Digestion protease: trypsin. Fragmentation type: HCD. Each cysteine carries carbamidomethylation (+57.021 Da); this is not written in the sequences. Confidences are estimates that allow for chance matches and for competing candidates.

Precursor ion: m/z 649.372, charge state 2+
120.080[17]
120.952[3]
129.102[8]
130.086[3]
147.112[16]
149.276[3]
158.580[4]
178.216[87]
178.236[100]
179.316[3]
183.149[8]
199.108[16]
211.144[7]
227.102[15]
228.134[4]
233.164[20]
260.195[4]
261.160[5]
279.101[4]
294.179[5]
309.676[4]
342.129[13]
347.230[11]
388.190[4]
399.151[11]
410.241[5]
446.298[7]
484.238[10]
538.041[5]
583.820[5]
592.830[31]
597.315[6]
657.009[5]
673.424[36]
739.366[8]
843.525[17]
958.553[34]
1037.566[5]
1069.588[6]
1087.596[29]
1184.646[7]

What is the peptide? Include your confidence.
LPEDGIGGLVSLK
How sure: 0.99

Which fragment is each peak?
673.424 is y7, 958.553 is y10, 592.830 is y12++, 1087.596 is y11, 843.525 is y9, 147.112 is y1, 342.129 is internal PED, 347.230 is y3, 399.151 is internal PEDG, 129.102 is y1-H2O, 183.149 is a2, 739.366 is b8, 1184.646 is y12, 446.298 is y4, 211.144 is b2, 1069.588 is y11-H2O, 583.820 is y12-H2O++, 260.195 is y2, 228.134 is internal GIG, 130.086 is y1-NH3

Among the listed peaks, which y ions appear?
y1, y2, y3, y4, y7, y9, y10, y11 and y12.

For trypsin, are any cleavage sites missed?
None were missed.